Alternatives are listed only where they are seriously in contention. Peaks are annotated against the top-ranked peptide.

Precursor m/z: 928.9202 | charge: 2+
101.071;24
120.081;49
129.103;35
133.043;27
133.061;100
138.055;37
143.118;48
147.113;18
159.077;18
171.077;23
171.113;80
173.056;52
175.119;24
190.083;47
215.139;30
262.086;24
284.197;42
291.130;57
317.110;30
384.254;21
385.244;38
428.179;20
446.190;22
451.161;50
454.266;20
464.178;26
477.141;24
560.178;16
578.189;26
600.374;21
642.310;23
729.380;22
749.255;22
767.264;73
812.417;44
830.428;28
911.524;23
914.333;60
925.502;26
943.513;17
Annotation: 133.06 -> y1, 171.11 -> b2, 767.26 -> y8, 914.33 -> y9, 291.13 -> y3, 173.06 -> y2-NH3, 451.16 -> y4, 120.08 -> imm F, 143.12 -> a2, 190.08 -> y2, 812.42 -> b8-H2O, 284.20 -> b3, 385.24 -> b4, 215.14 -> int(LT), 317.11 -> int(GGSD), 830.43 -> b8, 133.04 -> imm C(cam), 925.50 -> b9-H2O, 101.07 -> imm Q, 262.09 -> int(C[+57.0215]T), 729.38 -> b7, 749.26 -> y8-H2O, 446.19 -> int(TSQE), 454.27 -> b5-H2O, 159.08 -> int(TG), 943.51 -> b9
Best hit: AVLTSQETLFGGSDC[+57.0215]TGN
Conf.: 99%
Not ruled out: none
Modified residues: carbamidomethylation on C15
Formula: C76H121N21O31S
Mass error: +0.0 ppm
Explained intensity: 76%
Cleavages seen: 11 of 17
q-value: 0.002
Precursor neutral mass: 1855.826 Da

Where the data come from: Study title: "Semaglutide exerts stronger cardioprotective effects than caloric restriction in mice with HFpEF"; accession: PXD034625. Origin (species): Mus musculus. Sample details: material: blood plasma. Peptides were produced with trypsin as the protease. Spectra were acquired by HCD fragmentation.